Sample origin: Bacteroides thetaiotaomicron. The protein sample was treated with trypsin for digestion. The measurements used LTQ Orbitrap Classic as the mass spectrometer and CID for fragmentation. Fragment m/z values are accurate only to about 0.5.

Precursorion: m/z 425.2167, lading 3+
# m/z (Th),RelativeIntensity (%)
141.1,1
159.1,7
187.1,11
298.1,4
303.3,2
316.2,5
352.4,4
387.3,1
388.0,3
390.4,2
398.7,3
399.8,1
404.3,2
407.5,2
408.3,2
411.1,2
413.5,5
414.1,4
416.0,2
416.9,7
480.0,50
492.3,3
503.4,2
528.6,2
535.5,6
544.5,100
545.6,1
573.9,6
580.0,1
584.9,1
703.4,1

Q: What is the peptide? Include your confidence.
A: DAEIAAAEAERK (confidence 99%)

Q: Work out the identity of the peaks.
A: a2 (159.1) | b2 (187.1) | b3-H2O (298.1) | b3 (316.2) | y6(2+) (352.4) | y7(2+) (388.0) | y9(2+) (480.0) | y10-H2O(2+) (535.5) | y10(2+) (544.5) | y6 (703.4)

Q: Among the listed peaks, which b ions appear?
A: b2 and b3.

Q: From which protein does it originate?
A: YtxH domain-containing protein (ERS852557_03878, A0A174VXA7), residues 48 to 59 (other genes whose proteins hold it: 1).